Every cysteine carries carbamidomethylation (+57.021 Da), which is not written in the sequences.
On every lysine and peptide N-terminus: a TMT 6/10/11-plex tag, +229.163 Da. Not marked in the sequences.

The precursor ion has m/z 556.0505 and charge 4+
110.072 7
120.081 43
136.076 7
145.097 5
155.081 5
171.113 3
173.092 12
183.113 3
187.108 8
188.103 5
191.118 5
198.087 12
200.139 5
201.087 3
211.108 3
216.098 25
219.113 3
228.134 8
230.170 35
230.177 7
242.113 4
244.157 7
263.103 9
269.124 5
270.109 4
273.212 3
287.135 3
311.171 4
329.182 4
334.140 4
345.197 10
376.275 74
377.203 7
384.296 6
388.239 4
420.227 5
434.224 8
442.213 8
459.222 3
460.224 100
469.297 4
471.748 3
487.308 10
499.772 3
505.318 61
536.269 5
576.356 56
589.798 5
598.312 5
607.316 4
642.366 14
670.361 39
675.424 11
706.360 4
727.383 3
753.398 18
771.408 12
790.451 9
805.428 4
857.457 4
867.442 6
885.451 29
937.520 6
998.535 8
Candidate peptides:
#1 DDPLTNLNTAFDVAEK: 99%
Formula: C92[13C]8H159N21[15N]2O33; Intensity explained: 85%; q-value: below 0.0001; Source protein: Alpha-actinin-1 (ACTN1, P12814); Location: 199-214; Measured neutral mass: 2220.173 Da; Order not shown by the fragments: P3-L4, N8-A10
Interpreted peaks:
120.081: immonium F
145.097: int. TA-28
155.081: int. TA-18
171.113: int. VA
173.092: int. TA
188.103: int. TN-28
191.118: int. AF-28
198.087: int. TN-18
200.139: int. NL-28
201.087: int. AE
216.098: int. TN
219.113: int. AF
228.134: int. NL
230.170: tag ion
244.157: y2-18^2
263.103: int. FD
269.124: int. NTA-18
287.135: int. NTA
311.171: int. LTN-18
329.182: int. LTN
334.140: int. AFD
345.197: b1
376.275: y1
442.213: b2-18
460.224: b2
487.308: y2-18
505.318: y2
576.356: y3
642.366: a4
670.361: b4
675.424: y4
753.398: b5-18
771.408: b5
790.451: y5
857.457: a6
867.442: b6-18
885.451: b6
937.520: y6
998.535: b7

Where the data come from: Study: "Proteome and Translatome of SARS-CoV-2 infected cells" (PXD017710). The sample was taken from Homo sapiens. The proteins were cleaved with trypsin. The instrument was Q Exactive HF, and the fragmentation method was HCD.